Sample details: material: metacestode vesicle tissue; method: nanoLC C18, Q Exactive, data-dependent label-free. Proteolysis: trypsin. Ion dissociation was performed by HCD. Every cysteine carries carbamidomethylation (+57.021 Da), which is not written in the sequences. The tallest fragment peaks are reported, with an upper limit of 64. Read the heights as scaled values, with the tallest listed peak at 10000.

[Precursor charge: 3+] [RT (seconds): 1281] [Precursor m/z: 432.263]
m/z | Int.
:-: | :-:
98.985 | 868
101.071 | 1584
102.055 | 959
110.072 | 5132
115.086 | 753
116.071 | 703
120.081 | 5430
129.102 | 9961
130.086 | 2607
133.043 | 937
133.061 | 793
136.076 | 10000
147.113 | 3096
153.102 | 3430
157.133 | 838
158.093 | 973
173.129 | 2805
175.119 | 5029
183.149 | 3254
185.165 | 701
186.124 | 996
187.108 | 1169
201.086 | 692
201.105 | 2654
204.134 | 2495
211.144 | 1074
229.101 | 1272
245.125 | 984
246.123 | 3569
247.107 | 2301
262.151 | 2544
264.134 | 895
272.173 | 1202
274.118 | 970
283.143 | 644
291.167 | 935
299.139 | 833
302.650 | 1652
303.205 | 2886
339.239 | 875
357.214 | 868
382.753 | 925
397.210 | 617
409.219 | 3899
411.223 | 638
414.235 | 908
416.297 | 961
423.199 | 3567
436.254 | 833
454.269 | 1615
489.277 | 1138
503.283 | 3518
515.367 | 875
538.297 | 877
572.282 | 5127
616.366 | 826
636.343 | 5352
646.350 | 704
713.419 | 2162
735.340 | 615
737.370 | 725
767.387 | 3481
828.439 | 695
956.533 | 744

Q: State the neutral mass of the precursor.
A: 1293.767 Da, obtained as 3 × (m/z − 1.00728).

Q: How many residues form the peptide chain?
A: Residues: 12.

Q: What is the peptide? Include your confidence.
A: KPIKDPLAEVGK
Estimated confidence: 99%
Next best: nothing close

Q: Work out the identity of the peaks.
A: 147.113 (y1+ +K), 204.134 (y2+ +G), 303.205 (y3+ +V), 503.283 (y5+ +AE), 616.366 (y6+ +L), 713.419 (y7+ +P), 357.214 (y7++), 828.439 (y8+ +D), 956.533 (y9+ +K), 339.239 (b3+ +KPI), 129.102 (y1-H2O+), 130.086 (y1-NH3+), 186.124 (y2-H2O+), 187.108 (y2-NH3+), 414.235 (y4-H2O+), 102.055 (imm. E)

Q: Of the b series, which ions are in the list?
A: b3.

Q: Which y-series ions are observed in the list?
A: y1, y2, y3, y5, y6, y7, y8 and y9.